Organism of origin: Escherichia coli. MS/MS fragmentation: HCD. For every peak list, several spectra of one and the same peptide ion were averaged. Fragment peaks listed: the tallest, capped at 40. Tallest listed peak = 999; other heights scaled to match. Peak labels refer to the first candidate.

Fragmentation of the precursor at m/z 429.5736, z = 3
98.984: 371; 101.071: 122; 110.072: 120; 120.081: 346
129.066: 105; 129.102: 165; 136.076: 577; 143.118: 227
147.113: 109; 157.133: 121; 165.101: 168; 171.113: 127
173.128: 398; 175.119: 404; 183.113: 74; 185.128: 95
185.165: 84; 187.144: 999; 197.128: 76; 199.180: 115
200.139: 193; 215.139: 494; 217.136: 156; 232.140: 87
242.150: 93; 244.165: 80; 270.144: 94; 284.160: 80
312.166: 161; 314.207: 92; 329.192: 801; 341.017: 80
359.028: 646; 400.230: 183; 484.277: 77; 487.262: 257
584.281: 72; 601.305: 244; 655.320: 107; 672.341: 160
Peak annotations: int. IA-28 (157.13), y3^2+ (165.10), y1 (175.12), int. IA (185.13), a2 (187.14), b2-18 (197.13), b2 (215.14), y2 (232.14), y3-17 (312.17), b3 (314.21), y3 (329.19), y4 (400.23), b5-18 (484.28), y5 (487.26), y6-17 (584.28), y6 (601.31), y7-17 (655.32), y7 (672.34)
Call: TLVTSIANSAPGR 99%
PTMs: none
Formula: C54H95N17O19
Calculated mass: 1285.6990 Da
Intensity explained: 51%
Protein's organism: Escherichia coli